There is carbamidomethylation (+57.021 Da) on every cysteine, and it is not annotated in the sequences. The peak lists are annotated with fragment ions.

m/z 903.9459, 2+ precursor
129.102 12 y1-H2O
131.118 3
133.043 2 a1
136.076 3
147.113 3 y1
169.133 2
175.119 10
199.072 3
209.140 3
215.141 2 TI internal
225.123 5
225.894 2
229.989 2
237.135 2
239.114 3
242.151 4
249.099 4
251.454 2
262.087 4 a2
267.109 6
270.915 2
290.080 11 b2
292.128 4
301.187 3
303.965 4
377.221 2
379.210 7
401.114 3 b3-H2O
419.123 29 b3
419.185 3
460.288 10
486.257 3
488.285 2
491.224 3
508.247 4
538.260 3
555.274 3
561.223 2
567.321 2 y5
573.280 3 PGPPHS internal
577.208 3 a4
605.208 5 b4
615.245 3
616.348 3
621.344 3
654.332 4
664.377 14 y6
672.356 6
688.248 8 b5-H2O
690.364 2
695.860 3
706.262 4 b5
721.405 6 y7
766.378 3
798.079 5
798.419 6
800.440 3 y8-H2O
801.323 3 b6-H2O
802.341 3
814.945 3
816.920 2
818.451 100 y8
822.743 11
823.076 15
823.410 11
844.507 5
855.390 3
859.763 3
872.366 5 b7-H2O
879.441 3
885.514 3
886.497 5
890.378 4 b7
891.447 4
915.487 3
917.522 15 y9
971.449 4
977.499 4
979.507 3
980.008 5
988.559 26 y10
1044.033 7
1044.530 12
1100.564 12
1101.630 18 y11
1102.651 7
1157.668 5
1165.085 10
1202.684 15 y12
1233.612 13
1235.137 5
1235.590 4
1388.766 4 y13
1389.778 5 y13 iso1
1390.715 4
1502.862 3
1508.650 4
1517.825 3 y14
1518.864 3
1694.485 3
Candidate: CEEWTIAVPGPPHSVK, probability 0.99
Elemental formula: C81H123N21O24S; Calculated mass: 1805.8771 Da; Matched intensity: 49%; Backbone bonds with an ion: 11 of 15; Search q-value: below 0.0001; Order not fixed by the main ion series: C1-E2, P12-V15

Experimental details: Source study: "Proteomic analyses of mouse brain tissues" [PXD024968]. The sample comes from Mus musculus. The digest was prepared with trypsin. The fragmentation method was HCD, and the measurements were made on Q Exactive HF.